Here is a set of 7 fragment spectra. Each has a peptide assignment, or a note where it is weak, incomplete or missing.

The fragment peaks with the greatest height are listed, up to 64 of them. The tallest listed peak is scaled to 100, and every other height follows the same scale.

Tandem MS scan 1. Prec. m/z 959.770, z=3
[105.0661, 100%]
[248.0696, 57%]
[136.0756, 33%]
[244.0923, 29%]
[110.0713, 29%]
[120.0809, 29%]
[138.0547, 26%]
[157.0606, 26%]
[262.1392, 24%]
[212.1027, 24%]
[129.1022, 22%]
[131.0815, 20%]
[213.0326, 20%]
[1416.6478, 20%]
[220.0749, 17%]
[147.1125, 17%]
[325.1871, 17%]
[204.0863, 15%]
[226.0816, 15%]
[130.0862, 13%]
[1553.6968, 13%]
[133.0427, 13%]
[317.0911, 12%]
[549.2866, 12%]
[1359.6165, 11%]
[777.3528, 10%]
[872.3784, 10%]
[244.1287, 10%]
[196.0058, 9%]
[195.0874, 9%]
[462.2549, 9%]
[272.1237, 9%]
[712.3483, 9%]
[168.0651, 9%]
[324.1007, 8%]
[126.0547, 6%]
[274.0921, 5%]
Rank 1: SC(cam)SSNGPNLFFIHGPNLYC(cam)YSSIDK (prob. 90%)
Modifications: carbamidomethylation on C2 and carbamidomethylation on C19
Explained intensity: 60%
Marked peaks: imm(H) 110.0713, imm(F) 120.0809, y(1)-H2O 129.1022, y(1)-NH3 130.0862, imm(C(cam)) 133.0427, imm(Y) 136.0756, y(1) 147.1125, int HG 195.0874, int PN 212.1027, a(2) 220.0749, y(2)-H2O 244.1287, b(2) 248.0696, y(2) 262.1392, b(3)-H2O 317.0911, int YC(cam) 324.1007, int PNL 325.1871, y(4) 462.2549, y(5) 549.2866, y(6) 712.3483, y(13)(2+) 777.3528, y(7) 872.3784, y(11) 1359.6165, y(12) 1416.6478, y(13) 1553.6968

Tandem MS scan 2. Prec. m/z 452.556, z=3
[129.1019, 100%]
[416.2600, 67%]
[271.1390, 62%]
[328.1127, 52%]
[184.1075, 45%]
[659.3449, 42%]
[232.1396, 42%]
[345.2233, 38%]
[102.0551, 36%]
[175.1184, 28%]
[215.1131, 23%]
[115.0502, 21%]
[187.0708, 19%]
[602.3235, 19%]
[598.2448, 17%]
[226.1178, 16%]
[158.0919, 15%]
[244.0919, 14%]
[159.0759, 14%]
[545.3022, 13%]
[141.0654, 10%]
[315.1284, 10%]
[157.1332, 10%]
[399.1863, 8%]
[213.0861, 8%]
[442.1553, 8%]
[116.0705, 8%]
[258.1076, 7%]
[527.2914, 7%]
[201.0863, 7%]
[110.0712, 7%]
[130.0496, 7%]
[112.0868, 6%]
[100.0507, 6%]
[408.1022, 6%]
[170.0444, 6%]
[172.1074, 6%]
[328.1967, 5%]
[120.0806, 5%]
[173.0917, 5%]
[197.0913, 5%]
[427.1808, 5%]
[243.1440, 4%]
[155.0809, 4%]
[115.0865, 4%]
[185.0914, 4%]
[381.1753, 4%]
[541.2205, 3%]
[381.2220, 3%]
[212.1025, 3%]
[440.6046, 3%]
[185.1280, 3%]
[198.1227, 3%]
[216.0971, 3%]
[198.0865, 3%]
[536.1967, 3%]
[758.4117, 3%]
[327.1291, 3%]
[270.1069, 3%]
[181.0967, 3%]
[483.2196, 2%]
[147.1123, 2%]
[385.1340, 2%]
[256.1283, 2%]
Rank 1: (cam)-VNPDDVGGEALGR (prob. 70%)
Marked peaks: imm(E) 102.0551, imm(R-NH3) 112.0868, int GG 115.0502, a(1) 129.1019, int AL-CO 157.1332, y(1)-NH3 158.0919, int GE-CO 159.0759, int EA-CO 173.0917, y(1) 175.1184, int NP-CO 184.1075, int PD-CO 185.0914, int AL 185.1280, int GE 187.0708, int EA 201.0863, int NP 212.1025, int PD 213.0861, y(2)-NH3 215.1131, y(2) 232.1396, a(2) 243.1440, int GGE 244.0919, int GEA 258.1076, b(2) 271.1390, int GGEA 315.1284, int NPD 327.1291, int PDD 328.1127, y(3)-NH3 328.1967, y(3) 345.2233, y(4) 416.2600, int PDDV 427.1808, int NPDD 442.1553, b(4) 483.2196, y(5)-H2O 527.2914, int PDDVGG 541.2205, y(5) 545.3022, b(5) 598.2448, y(6) 602.3235, y(7) 659.3449, y(8) 758.4117

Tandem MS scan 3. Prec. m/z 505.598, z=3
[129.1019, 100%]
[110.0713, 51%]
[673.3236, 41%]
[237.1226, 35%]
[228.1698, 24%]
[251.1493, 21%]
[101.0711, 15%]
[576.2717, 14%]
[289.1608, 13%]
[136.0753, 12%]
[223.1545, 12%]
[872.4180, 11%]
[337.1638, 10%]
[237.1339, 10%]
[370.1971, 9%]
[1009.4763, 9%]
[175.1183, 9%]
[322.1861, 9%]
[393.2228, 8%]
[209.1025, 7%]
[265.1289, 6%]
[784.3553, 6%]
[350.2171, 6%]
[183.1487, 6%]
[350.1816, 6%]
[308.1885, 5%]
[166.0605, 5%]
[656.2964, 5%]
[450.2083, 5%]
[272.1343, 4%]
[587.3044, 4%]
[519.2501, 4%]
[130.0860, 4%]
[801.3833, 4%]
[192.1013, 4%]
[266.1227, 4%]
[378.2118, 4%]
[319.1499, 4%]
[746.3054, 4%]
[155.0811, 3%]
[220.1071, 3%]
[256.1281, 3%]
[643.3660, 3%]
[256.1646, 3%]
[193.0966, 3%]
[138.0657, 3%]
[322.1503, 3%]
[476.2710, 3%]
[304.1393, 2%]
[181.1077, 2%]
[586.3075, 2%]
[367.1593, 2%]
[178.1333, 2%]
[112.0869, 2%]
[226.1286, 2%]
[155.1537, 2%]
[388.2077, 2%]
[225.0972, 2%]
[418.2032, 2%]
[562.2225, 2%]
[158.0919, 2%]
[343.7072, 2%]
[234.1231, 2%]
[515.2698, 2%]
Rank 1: (cam)-VVHLHAQPGTENR (prob. 60%); else VVH(cam)LHAQPGTENR (prob. 10%)
Marked peaks, assuming the first: imm(Q) 101.0711, imm(H) 110.0713, imm(R-NH3) 112.0869, a(1) 129.1019, int PG 155.0811, y(1)-NH3 158.0919, y(1) 175.1183, int HA-CO 181.1077, int HA 209.1025, int HL-CO 223.1545, a(2) 228.1698, int VH 237.1339, int HL 251.1493, int PGT 256.1281, b(2) 256.1646, y(2)-NH3 272.1343, y(2) 289.1608, b(5)(2+) 322.1861, y(6)(2+) 337.1638, int VHL 350.2171, int HLH 388.2077, b(3) 393.2228, y(3) 418.2032, y(4) 519.2501, y(5) 576.2717, b(5) 643.3660, y(6)-NH3 656.2964, y(6) 673.3236, y(7)-NH3 784.3553, y(7) 801.3833, y(8) 872.4180, y(9) 1009.4763

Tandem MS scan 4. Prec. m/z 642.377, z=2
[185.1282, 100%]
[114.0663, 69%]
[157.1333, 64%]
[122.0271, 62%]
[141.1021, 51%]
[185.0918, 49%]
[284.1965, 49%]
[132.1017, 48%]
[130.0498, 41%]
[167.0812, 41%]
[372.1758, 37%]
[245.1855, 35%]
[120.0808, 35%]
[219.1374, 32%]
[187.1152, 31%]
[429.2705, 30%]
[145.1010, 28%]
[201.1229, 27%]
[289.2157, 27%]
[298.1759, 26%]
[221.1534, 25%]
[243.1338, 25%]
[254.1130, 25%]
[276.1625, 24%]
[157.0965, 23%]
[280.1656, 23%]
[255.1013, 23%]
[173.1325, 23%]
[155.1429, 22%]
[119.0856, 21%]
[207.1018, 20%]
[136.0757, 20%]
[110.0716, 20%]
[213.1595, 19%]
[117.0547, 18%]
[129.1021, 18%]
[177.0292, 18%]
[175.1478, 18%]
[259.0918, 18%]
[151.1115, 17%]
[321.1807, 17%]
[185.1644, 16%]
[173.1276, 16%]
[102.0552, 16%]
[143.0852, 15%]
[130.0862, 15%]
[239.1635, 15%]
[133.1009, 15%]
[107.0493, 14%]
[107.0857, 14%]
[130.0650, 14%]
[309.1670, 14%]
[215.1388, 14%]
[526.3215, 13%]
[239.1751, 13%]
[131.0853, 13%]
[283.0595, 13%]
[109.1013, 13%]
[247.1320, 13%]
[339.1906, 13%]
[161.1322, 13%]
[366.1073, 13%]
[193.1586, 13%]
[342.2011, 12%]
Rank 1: ALVLEELSPSLL (prob. 99%)
Modifications: none
Explained intensity: 28%
Marked peaks: imm(E) 102.0552, y(1) 132.1017, a(2) 157.1333, b(2) 185.1282, y(2) 245.1855, int LSP-H2O 280.1656, b(3) 284.1965, int LSP 298.1759, int VLE 342.2011, int LEE 372.1758, y(4) 429.2705, b(5) 526.3215

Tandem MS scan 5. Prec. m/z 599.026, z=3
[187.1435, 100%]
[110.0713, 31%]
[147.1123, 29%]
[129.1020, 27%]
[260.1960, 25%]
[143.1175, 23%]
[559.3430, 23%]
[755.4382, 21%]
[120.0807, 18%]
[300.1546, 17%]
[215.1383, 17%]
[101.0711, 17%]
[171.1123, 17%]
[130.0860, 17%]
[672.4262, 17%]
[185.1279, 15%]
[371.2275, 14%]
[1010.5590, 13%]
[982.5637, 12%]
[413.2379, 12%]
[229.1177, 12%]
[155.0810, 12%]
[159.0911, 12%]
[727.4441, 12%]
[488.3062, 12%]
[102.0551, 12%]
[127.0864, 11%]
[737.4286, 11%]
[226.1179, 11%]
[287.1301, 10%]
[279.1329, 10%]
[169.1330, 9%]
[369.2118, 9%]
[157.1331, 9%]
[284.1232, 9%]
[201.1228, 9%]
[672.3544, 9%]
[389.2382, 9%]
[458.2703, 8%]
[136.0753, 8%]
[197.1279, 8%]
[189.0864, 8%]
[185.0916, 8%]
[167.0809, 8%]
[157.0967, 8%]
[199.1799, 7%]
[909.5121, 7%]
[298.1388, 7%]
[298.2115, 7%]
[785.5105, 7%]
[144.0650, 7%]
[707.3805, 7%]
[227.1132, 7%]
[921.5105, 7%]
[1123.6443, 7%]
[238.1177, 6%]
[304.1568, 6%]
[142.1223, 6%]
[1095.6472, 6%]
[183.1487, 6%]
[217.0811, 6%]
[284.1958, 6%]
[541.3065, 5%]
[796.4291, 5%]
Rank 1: TISRPLSPSALIAVEIK (prob. 99%)
Modifications: none
Explained intensity: 69%
Marked peaks: imm(E) 102.0551, y(1)-H2O 129.1020, y(1)-NH3 130.0860, int AV-CO 143.1175, y(1) 147.1123, int SP-CO 157.0967, int AL-CO 157.1331, int SP-H2O 167.0809, int AV 171.1123, int SP 185.0916, int AL 185.1279, a(2) 187.1435, b(2)-H2O 197.1279, int IS 201.1228, b(2) 215.1383, int VE 229.1177, y(2) 260.1960, int IAV 284.1958, int ALI 298.2115, int AVE 300.1546, int PSAL 369.2118, y(3)-H2O 371.2275, y(3) 389.2382, int IAVE 413.2379, b(4) 458.2703, y(4) 488.3062, y(5) 559.3430, y(6) 672.4262, a(7) 727.4441, b(7)-H2O 737.4286, b(7) 755.4382, y(7) 785.5105, b(9)-H2O 921.5105, a(10) 982.5637, b(10) 1010.5590, a(11) 1095.6472, b(11) 1123.6443

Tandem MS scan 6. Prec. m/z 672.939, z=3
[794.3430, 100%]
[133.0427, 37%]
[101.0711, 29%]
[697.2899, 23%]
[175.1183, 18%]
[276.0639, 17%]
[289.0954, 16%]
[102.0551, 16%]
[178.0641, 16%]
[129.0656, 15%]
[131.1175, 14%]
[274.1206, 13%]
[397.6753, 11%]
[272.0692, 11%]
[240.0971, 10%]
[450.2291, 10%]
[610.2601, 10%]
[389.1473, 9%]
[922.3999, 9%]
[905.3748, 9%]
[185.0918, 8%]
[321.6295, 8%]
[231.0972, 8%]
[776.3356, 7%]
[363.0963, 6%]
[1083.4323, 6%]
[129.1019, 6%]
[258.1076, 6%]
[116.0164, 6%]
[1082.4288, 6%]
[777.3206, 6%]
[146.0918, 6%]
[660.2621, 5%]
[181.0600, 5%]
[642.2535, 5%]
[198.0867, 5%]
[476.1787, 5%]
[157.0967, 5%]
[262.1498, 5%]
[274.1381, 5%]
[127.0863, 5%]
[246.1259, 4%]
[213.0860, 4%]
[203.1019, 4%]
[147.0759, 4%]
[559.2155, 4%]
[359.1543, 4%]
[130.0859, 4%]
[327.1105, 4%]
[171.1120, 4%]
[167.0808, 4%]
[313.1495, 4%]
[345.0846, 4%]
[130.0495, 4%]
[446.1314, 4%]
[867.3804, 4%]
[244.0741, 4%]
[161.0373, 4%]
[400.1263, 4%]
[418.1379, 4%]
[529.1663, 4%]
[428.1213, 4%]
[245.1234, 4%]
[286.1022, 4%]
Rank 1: LC(cam)DSTTEQC(cam)QPSC(cam)STSR (prob. 99%)
Modifications: carbamidomethylation on C2, carbamidomethylation on C9 and carbamidomethylation on C13
Explained intensity: 75%
Marked peaks: imm(Q) 101.0711, imm(E) 102.0551, imm(C(cam)) 133.0427, int PS-CO 157.0967, int PS-H2O 167.0808, y(1) 175.1183, int PS 185.0918, int TT 203.1019, int TE-H2O 213.0860, int TE 231.0972, int EQ-H2O 240.0971, y(2)-NH3 245.1234, a(2) 246.1259, int EQ 258.1076, y(2) 262.1498, b(2) 274.1206, int C(cam)D 276.0639, int QC(cam) 289.0954, int QPS 313.1495, int C(cam)DS-H2O 345.0846, int TEQ 359.1543, int C(cam)DS 363.0963, b(3) 389.1473, y(7)(2+) 397.6753, int EQC(cam)-H2O 400.1263, int EQC(cam) 418.1379, y(4) 450.2291, b(4) 476.1787, b(5)-H2O 559.2155, y(5) 610.2601, b(6)-H2O 660.2621, y(6) 697.2899, y(7)-H2O 776.3356, y(7)-NH3 777.3206, y(7) 794.3430, y(8)-NH3 905.3748, y(8) 922.3999, y(9) 1082.4288, y(9)+i 1083.4323

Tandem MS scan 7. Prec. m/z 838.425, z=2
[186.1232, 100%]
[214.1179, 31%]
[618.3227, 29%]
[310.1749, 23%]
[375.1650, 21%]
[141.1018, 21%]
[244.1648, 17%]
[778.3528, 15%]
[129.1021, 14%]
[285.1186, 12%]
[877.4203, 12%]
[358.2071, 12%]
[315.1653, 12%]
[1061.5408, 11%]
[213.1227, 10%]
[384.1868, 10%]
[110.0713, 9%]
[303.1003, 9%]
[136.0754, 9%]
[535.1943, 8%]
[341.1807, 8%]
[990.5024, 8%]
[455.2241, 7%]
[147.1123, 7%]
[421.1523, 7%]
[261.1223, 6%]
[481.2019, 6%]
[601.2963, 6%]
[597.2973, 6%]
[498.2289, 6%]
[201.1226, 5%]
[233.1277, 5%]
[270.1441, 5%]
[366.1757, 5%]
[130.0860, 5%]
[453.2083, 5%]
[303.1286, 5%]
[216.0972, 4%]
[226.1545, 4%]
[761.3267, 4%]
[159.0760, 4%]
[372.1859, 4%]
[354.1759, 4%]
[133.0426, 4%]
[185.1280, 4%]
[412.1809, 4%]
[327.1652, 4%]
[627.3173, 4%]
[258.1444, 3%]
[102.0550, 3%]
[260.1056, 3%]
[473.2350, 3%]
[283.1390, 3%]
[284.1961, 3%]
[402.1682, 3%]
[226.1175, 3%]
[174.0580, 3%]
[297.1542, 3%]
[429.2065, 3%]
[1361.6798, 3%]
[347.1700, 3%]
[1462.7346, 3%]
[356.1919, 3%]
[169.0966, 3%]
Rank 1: (cam)-GVTGGSVAIVC(cam)PYNPK (prob. 70%)
Marked peaks: y(1)-H2O 129.1021, y(1)-NH3 130.0860, imm(C(cam)) 133.0426, imm(Y) 136.0754, y(1) 147.1123, int TG 159.0760, int AI 185.1280, a(2) 186.1232, int VT 201.1226, b(2) 214.1179, int TGG 216.0972, y(2)-H2O 226.1545, int PY-CO 233.1277, y(2) 244.1648, int VTG 258.1444, int VC(cam) 260.1056, int PY 261.1223, int VAI 284.1961, b(3)-H2O 297.1542, int TGGS 303.1286, b(3) 315.1653, y(3)-NH3 341.1807, b(4)-H2O 354.1759, y(3) 358.2071, b(4) 372.1859, int PYN 375.1650, int C(cam)PY 421.1523, b(5) 429.2065, b(6)-H2O 498.2289, int C(cam)PYN 535.1943, b(7)-H2O 597.2973, y(5)-NH3 601.2963, y(5) 618.3227, y(6)-NH3 761.3267, y(6) 778.3528, y(7) 877.4203, y(8) 990.5024, y(9) 1061.5408, y(13) 1361.6798, y(14) 1462.7346

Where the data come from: Sample species: Rattus norvegicus. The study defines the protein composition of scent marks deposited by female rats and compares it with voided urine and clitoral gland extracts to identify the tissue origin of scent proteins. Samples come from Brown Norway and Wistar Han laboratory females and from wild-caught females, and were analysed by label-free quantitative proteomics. Scent marks, urine or clitoral gland extracts diluted in 25 mM ammonium bicarbonate, in-solution trypsin digestion; nanoLC C18 (50 cm) 3-40% acetonitrile gradient, Q Exactive or Q Exactive HF, DDA top-10 HCD, label-free quantification. The protein sample was treated with trypsin for digestion.